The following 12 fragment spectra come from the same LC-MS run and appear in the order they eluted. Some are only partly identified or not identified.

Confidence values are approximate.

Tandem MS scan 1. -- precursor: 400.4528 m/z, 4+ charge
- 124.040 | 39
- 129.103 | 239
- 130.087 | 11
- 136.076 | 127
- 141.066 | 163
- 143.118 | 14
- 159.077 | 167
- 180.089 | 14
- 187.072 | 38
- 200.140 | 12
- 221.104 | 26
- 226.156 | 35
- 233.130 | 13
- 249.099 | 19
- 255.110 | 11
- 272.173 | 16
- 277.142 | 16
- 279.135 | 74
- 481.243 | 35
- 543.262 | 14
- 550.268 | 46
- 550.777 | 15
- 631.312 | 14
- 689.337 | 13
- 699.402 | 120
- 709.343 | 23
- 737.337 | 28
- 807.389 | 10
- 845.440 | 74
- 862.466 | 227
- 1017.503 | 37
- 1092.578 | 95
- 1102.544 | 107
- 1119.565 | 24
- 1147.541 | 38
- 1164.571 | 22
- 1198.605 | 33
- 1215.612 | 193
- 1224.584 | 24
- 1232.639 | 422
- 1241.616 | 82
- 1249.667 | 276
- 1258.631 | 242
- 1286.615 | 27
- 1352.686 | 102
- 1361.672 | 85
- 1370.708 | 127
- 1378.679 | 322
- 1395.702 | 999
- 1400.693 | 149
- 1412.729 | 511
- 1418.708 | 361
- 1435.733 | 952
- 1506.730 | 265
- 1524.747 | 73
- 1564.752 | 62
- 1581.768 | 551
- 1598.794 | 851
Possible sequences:
1. GEHRQERRDRPY: 0.99
Monoisotopic mass: 1597.7822 Da
Error: -0.1 ppm
Intensity explained: 44%
Backbone bonds with an ion: 6 of 11
Residues whose order the peaks leave open: G1-E2, H3-R4, Q5-E6, P11-Y12
Fragment ions:
imm Y	136.076
a2	159.077
b2	187.072
y2	279.135
y4	550.268
y5-NH3	689.337
a6	709.343
b6	737.337
y6-NH3	845.440
y6	862.466
y8-NH3	1102.544
y8	1119.565
b9-NH3	1147.541
b9	1164.571
y9-NH3	1258.631
y10-NH3	1395.702
b11-NH3	1400.693
y10	1412.729
y11-NH3	1524.747
precursor	1598.794

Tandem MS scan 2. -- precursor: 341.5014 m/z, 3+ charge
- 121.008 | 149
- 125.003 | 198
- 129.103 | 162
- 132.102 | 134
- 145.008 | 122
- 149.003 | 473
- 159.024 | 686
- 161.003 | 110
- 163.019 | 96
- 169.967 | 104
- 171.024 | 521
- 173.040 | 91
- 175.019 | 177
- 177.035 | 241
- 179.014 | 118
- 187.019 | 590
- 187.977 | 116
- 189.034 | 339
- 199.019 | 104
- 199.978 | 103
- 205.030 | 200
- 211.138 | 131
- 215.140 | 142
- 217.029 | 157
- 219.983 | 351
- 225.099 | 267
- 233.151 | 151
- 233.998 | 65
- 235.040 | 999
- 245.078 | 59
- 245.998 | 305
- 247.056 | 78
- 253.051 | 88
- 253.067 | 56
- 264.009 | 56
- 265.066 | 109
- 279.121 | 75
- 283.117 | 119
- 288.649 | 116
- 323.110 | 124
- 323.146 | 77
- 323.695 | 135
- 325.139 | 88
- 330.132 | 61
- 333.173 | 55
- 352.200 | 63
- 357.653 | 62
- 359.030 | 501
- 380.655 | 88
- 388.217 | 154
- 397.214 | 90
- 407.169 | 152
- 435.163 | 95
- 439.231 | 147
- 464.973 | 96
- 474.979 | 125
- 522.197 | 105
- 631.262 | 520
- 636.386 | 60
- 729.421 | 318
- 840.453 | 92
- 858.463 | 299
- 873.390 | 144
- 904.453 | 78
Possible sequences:
1. LEDAHSHTL: 0.90
Monoisotopic mass: 1021.4829 Da
Error: -0.5 ppm
Intensity explained: 8%
Backbone bonds with an ion: 3 of 8
Residues whose order the peaks leave open: L1-D3, A4-H7
Fragment ions:
y1	132.102
a2	215.140
y2	233.151
y5-H2O 2+	288.649
y6 2+	333.173
y3-H2O	352.200
y4-H2O	439.231
b8-H2O	873.390

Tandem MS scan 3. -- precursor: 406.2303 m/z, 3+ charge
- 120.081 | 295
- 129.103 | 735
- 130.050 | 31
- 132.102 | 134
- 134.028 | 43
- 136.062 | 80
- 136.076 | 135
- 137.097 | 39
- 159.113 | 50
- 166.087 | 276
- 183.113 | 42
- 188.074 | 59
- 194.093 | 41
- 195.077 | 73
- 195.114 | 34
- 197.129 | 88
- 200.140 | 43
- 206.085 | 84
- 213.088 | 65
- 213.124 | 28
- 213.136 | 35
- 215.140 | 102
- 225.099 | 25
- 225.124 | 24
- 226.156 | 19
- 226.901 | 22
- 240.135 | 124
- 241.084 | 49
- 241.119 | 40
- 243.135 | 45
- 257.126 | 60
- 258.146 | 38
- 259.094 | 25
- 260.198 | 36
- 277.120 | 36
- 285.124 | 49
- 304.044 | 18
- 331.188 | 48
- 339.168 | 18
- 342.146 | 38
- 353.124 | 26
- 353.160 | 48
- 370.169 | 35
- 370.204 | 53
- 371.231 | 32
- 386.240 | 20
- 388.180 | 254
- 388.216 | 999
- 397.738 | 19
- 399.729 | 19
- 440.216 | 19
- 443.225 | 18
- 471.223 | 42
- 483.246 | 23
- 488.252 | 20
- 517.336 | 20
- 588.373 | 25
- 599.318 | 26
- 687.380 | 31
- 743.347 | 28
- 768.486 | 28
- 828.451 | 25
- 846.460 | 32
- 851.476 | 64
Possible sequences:
1. KELEEAKEKL: 0.90
Monoisotopic mass: 1215.6711 Da
Error: -1.6 ppm
Intensity explained: 10%
Backbone bonds with an ion: 7 of 9
Residues whose order the peaks leave open: K1-E2
Fragment ions:
y1	132.102
b2-H2O	240.135
b2-NH3	241.119
b2	258.146
y2	260.198
b3	371.231
b4-NH3	483.246
y4	517.336
y5	588.373
b7	828.451
y7	846.460

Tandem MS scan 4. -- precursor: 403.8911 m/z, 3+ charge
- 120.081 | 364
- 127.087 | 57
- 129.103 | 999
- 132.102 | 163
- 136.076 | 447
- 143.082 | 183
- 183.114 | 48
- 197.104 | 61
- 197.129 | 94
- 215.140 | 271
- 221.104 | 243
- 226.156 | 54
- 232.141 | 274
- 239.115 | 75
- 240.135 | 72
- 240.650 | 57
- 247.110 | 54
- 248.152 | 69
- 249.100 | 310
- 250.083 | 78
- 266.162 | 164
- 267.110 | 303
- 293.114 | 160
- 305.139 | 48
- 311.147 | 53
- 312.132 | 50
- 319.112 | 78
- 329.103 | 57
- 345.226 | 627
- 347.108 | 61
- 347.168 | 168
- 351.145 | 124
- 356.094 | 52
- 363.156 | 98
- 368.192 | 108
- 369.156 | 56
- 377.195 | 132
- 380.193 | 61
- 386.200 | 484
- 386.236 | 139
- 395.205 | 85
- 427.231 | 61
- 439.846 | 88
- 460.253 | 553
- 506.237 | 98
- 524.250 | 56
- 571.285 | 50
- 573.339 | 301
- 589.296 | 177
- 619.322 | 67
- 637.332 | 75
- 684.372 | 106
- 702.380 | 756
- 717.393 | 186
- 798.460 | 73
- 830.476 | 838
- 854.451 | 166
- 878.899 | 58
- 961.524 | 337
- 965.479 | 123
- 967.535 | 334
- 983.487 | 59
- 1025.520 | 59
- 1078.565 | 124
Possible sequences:
1. LEHKEIDGRL: 0.99
Monoisotopic mass: 1208.6513 Da
Error: +0.1 ppm
Intensity explained: 38%
Backbone bonds with an ion: 7 of 9
Residues whose order the peaks leave open: L1-E2, G8-R9
Fragment ions:
y1	132.102
a2	215.140
y3	345.226
internal EHK-H2O	377.195
b3	380.193
internal EHK	395.205
y4	460.253
internal EHKE	524.250
y5	573.339
b5-H2O	619.322
b5	637.332
y6-H2O	684.372
y6	702.380
y7	830.476
y8	967.535
b9	1078.565

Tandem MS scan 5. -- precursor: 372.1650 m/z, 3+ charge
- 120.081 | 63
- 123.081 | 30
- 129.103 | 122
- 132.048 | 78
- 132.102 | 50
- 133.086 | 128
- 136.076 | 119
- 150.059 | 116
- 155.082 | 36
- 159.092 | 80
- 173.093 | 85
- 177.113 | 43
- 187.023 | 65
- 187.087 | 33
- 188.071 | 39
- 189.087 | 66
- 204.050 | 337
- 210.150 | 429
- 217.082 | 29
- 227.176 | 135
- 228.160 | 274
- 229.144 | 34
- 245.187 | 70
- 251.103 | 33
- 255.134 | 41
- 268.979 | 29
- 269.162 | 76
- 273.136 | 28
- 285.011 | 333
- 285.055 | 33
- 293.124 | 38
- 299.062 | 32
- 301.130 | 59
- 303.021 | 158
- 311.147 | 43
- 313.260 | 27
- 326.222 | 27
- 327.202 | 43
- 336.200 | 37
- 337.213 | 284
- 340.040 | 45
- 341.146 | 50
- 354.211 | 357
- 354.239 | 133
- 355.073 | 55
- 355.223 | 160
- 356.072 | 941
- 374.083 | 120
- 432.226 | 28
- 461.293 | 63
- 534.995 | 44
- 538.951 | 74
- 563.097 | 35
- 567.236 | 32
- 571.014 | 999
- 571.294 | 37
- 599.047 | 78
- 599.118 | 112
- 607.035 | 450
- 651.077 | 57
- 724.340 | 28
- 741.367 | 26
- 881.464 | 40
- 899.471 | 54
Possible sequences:
1. AESEEHYHL: 0.80
2. anything else: 0.20
Fragment ions:
y1	132.102
imm Y	136.076
a2	173.093
y2	269.162
y3	432.226

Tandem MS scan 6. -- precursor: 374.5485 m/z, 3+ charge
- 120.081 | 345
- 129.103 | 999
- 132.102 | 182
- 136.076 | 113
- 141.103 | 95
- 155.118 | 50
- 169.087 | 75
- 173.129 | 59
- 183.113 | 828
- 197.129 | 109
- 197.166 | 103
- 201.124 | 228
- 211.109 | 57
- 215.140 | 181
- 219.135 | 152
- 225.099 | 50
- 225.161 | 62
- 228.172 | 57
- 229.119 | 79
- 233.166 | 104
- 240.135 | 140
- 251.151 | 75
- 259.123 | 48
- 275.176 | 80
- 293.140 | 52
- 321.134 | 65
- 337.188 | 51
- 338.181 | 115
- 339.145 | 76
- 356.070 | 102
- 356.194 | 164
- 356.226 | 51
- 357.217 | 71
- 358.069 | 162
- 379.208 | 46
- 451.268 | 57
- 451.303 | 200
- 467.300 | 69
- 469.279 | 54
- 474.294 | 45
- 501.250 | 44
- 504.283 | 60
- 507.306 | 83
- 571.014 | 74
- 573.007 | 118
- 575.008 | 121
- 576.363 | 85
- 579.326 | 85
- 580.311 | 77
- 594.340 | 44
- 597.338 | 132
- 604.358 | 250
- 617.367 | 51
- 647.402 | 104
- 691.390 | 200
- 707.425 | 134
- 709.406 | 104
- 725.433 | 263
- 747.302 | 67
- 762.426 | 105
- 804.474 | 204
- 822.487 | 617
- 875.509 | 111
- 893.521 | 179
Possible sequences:
1. EVAPKQLHSL: 0.99
Monoisotopic mass: 1120.6241 Da
Error: -0.3 ppm
Intensity explained: 39%
Backbone bonds with an ion: 8 of 9
Residues whose order the peaks leave open: E1-V2
Fragment ions:
y1	132.102
a2	201.124
b2-H2O	211.109
y2	219.135
b2	229.119
y3-H2O	338.181
y3	356.194
internal QLH	379.208
y4-H2O	451.268
internal PKQL	467.300
y4	469.279
internal KQLH	507.306
y5-H2O	579.326
y5-NH3	580.311
y5	597.338
internal PKQLH	604.358
internal PKQLHS	691.390
y6-H2O	707.425
y6	725.433
y7-H2O	804.474
y7	822.487
y8-H2O	875.509
y8	893.521

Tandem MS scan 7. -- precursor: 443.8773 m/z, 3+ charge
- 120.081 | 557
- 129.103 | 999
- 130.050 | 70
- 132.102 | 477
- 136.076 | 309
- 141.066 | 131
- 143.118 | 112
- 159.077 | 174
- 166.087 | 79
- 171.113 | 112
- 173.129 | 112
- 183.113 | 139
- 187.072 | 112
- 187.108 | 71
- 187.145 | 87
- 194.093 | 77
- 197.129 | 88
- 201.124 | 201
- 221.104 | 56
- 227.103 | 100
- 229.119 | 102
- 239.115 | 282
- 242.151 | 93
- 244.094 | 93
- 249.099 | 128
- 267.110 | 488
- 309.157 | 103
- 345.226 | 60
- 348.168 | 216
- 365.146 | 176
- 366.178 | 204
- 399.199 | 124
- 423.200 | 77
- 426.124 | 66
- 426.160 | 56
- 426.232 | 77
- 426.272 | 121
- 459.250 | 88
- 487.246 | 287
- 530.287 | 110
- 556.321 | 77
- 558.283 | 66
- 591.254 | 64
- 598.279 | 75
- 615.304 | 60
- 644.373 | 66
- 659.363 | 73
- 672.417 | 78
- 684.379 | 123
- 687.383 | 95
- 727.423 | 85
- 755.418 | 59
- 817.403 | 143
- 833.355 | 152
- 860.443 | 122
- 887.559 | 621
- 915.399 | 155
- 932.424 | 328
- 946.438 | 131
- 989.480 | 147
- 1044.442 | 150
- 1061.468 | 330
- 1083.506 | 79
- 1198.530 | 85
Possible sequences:
1. HEVFQRDGNDL: 0.99
Monoisotopic mass: 1328.6109 Da
Error: -0.6 ppm
Intensity explained: 27%
Backbone bonds with an ion: 4 of 10
Residues whose order the peaks leave open: H1-E2, F4-N9
Fragment ions:
imm F	120.081
y1	132.102
y2-H2O	229.119
a2	239.115
b2-H2O	249.099
b2	267.110
b3-H2O	348.168
b3	366.178
b10-NH3 2+	591.254
y8-H2O	946.438
b9	1083.506
b10	1198.530

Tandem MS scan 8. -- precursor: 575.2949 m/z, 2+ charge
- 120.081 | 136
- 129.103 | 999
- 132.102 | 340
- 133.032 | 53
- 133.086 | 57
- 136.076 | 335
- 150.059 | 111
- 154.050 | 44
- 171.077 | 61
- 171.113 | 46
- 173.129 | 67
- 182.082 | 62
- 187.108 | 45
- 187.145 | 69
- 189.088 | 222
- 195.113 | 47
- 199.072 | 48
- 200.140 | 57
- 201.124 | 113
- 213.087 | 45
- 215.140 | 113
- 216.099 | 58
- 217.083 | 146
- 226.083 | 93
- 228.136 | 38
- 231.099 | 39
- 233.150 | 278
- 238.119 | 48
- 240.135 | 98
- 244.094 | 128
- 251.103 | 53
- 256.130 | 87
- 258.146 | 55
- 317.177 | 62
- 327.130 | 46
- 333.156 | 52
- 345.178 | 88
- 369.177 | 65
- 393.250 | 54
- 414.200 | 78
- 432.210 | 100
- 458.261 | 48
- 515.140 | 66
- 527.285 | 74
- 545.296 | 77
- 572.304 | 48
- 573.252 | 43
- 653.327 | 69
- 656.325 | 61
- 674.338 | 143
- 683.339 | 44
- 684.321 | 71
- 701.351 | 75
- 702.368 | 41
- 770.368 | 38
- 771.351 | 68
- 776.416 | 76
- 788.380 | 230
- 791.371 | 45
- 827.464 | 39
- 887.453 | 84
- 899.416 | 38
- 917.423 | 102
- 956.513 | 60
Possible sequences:
1. KEIETTGQIM: 0.90
Monoisotopic mass: 1148.5747 Da
Error: +0.5 ppm
Intensity explained: 6%
Backbone bonds with an ion: 4 of 9
Residues whose order the peaks leave open: K1-E2, I3-T6, G7-Q8
Fragment ions:
y1	150.059
b2-H2O	240.135
b2	258.146
b6	702.368
b8	887.453

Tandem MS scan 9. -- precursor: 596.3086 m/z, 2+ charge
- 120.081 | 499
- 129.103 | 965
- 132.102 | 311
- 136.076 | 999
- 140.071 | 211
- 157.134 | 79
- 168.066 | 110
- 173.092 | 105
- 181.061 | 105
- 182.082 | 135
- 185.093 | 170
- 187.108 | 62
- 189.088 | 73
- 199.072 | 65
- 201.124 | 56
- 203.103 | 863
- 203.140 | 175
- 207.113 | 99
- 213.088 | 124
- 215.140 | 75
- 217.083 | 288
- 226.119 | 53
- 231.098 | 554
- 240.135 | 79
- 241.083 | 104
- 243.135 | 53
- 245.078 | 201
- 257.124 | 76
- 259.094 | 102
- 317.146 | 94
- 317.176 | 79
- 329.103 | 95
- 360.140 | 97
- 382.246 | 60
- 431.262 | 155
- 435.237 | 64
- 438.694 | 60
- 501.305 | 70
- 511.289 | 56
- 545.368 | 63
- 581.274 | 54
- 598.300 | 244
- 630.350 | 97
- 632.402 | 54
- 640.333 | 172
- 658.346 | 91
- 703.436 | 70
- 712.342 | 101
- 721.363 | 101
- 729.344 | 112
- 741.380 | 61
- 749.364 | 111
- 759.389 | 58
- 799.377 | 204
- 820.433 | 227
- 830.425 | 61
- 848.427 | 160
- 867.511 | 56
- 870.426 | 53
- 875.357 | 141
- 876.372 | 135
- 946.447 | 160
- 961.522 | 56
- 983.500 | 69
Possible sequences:
1. TEEEASKLTAL: 0.99
Monoisotopic mass: 1190.6030 Da
Error: -0.3 ppm
Intensity explained: 23%
Backbone bonds with an ion: 7 of 10
Residues whose order the peaks leave open: T1-E2, K7-T9
Fragment ions:
y1	132.102
a2	203.103
y2	203.140
b2-H2O	213.088
b2	231.098
b3	360.140
y5	545.368
y6	632.402
y7	703.436
b8-H2O	870.426
y9	961.522

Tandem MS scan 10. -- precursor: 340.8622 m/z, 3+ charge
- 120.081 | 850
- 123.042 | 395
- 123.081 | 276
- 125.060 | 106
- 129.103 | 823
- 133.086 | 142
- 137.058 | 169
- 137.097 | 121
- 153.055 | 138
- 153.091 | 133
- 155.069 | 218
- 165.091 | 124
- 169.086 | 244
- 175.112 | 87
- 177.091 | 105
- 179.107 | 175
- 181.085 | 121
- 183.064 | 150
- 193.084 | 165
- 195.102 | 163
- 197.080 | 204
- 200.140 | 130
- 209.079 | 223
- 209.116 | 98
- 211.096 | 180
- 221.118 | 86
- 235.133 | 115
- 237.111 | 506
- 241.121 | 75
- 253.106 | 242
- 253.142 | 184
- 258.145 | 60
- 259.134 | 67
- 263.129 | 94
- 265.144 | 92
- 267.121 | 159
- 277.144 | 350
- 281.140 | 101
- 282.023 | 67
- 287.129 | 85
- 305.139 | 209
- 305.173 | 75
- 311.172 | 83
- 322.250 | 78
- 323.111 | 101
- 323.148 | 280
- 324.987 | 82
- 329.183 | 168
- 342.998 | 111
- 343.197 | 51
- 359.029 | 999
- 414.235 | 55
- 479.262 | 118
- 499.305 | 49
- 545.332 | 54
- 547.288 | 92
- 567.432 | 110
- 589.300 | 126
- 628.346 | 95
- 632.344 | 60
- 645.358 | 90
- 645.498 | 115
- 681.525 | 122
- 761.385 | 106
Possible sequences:
1. KEAFAKVDL: 0.90
Monoisotopic mass: 1019.5651 Da
Error: -0.4 ppm
Intensity explained: 13%
Backbone bonds with an ion: 4 of 8
Residues whose order the peaks leave open: K1-E2, K6-L9
Fragment ions:
imm F	120.081
b2-NH3	241.121
b2	258.145
b5-H2O 2+	265.144
b3-H2O	311.172
b3	329.183
y5	545.332
b5	547.288

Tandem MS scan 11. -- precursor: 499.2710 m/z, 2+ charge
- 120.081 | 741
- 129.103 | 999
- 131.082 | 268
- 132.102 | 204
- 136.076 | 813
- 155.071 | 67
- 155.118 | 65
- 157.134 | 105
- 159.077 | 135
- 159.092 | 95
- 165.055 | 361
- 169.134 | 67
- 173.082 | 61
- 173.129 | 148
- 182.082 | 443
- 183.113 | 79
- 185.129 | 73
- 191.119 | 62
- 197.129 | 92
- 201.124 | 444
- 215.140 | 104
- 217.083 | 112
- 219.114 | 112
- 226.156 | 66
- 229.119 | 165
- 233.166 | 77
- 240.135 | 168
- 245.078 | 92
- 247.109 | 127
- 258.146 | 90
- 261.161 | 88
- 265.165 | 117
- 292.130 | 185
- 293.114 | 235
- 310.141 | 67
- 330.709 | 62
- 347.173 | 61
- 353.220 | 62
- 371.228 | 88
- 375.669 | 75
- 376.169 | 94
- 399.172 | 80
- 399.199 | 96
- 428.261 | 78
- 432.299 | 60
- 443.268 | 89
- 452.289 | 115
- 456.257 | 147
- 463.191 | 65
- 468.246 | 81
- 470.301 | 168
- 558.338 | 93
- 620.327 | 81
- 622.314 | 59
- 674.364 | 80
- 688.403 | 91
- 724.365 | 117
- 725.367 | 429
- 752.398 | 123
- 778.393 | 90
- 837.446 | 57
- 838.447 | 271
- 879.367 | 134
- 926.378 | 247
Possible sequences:
1. VEKIFAQY: 0.98
Monoisotopic mass: 996.5280 Da
Error: -0.6 ppm
Intensity explained: 36%
Backbone bonds with an ion: 4 of 7
Residues whose order the peaks leave open: V1-E2, K3-I4, F5-A6
Fragment ions:
imm F	120.081
imm Y	136.076
y1	182.082
a2	201.124
b2	229.119
y2-H2O	292.130
y2-NH3	293.114
y2	310.141
internal FAQ	347.173
internal EKI-H2O	353.220
internal EKI	371.228
b4-H2O	452.289
b4	470.301
b6	688.403
y6-NH3	752.398

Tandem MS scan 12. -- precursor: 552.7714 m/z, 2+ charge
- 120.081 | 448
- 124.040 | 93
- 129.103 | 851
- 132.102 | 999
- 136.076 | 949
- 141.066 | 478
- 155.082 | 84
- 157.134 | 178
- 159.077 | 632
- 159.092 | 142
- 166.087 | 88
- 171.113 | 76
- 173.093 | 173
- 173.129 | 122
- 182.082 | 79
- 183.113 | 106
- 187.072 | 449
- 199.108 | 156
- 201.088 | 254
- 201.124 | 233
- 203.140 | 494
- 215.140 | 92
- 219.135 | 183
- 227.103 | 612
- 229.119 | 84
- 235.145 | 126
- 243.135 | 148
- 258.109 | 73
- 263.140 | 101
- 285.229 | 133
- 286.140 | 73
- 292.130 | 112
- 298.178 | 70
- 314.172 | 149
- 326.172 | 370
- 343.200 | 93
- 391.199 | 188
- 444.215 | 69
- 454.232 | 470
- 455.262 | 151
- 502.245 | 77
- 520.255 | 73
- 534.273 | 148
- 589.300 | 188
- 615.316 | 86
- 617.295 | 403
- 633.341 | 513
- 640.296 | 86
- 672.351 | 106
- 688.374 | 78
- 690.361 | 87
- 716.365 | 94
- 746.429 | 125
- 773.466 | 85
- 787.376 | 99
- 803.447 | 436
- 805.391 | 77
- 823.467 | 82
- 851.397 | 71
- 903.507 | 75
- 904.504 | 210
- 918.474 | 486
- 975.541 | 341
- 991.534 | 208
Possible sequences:
1. GEDGIVRMDL: 0.99
Monoisotopic mass: 1103.5281 Da
Error: +0.1 ppm
Intensity explained: 28%
Backbone bonds with an ion: 6 of 9
Residues whose order the peaks leave open: G1-E2, R7-D9
Fragment ions:
y1	132.102
a2	159.077
b2	187.072
y2-H2O	229.119
internal DGI	286.140
internal VRMD	502.245
y4	534.273
y5	633.341
y6	746.429
y7	803.447
y8	918.474

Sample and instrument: Organism of origin: Homo sapiens. Recorded for this sample: material: lung tumor tissue; clinical group: non-small cell lung carcinoma; extract: MHC class I immunoprecipitation (W6/32), eluted peptides. Digestion enzyme: none used. Mass spectrometer: orbitrap.